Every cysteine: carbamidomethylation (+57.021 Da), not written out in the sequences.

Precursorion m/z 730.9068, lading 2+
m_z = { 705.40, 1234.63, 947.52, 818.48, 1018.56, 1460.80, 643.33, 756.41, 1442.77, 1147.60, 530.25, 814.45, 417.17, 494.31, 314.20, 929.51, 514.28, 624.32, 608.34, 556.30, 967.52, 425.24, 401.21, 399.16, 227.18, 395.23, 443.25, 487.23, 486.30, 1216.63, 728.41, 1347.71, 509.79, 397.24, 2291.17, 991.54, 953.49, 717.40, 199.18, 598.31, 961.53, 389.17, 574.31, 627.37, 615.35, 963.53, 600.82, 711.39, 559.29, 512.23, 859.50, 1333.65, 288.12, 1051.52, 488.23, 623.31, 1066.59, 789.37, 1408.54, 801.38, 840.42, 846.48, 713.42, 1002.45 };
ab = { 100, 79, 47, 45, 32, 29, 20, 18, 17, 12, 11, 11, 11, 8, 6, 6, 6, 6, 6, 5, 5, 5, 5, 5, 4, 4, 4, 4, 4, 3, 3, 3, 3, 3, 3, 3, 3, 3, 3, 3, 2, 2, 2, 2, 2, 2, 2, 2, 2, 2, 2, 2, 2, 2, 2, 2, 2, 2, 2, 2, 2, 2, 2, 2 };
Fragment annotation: 395.23 (y3 +FTK); 608.34 (y5 +NV); 705.40 (y6 +P); 818.48 (y7 +L); 947.52 (y8 +E); 1018.56 (y9 +A); 509.79 (y9²⁺); 1147.60 (y10 +E); 574.31 (y10²⁺); 1234.63 (y11 +S); 1347.71 (y12 +I); 314.20 (b3 +LIS); 443.25 (b4 +E); 514.28 (b5 +A); 643.33 (b6 +E); 756.41 (b7 +L); 967.52 (b9 +PN); 1066.59 (b10 +V); 929.51 (y8-H2O); 1216.63 (y11-H2O); 425.24 (b4-H2O); 199.18 (a2); 486.30 (a5); 1460.80 (prec); 288.12 (int. SEA); 401.21 (int. ISEA); 559.29 (int. PNVFT)
Proposed peptide: LISEAELPNVFTK
Conf.: high
Close rivals: none
Chemical formula: C67H109N15O21 | Theoretical neutral mass: 1459.7922 Da | Matched intensity: 76% | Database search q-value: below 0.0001 | Observed mass: 1459.799 Da | Order not fixed by the main ion series: F11-K13

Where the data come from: Derived from Phytophthora nicotianae. Sample conditions: material: zoospore flagella membrane fraction; time: zoospore stage; medium: V8 liquid medium, then 2% water agar for 7 days, zoospores released in water; extract: membrane-enriched (Mem-PER), SDS-PAGE gel band in-gel tryptic digest. Enzyme: trypsin. The instrument in this experiment was timsTOF Pro.